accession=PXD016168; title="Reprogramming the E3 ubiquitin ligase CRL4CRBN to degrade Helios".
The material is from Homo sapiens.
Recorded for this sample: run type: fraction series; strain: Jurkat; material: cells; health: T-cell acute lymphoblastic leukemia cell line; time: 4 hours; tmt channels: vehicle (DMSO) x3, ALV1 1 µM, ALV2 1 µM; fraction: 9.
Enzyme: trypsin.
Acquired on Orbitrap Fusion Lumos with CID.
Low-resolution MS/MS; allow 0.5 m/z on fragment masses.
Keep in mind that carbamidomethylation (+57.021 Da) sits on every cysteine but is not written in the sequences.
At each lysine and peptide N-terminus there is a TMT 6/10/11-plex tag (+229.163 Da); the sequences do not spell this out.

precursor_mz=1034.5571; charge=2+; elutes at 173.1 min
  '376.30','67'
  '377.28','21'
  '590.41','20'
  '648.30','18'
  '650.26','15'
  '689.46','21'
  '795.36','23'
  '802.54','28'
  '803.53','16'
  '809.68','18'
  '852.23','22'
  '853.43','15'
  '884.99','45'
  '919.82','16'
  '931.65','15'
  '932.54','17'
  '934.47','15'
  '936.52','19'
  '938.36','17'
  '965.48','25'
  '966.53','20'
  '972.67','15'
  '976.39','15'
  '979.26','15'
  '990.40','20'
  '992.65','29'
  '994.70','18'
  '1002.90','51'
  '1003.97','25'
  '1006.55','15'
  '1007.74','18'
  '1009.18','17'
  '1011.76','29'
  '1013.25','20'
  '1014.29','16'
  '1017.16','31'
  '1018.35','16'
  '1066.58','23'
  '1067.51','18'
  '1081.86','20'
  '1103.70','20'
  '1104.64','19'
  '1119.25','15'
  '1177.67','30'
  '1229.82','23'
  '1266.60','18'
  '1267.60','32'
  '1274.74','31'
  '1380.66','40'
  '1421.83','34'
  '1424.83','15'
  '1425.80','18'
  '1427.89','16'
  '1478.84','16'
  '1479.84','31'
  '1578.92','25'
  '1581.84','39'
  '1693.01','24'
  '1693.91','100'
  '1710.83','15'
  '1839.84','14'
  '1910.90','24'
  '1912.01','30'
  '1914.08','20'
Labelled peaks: 376.30 -> y1, 377.28 -> y1 13C, 590.41 -> y3, 648.30 -> b3, 689.46 -> y4, 795.36 -> b4, 802.54 -> y5, 803.53 -> y5 13C, 931.65 -> y6, 965.48 -> b6, 966.53 -> b6 13C, 1066.58 -> b7, 1067.51 -> b7 13C, 1103.70 -> y8, 1266.60 -> b9, 1478.84 -> b11
Leading candidate: EECFGLTAELVVDK
Confidence in the match: secure
Modifications: only the fixed ones
Theoretical neutral mass: 2067.0964 Da
Intensity explained: 24%
Bonds covered: 9 of 13
Residues the ladder does not order: E1-C3, G5-L6, V12-D13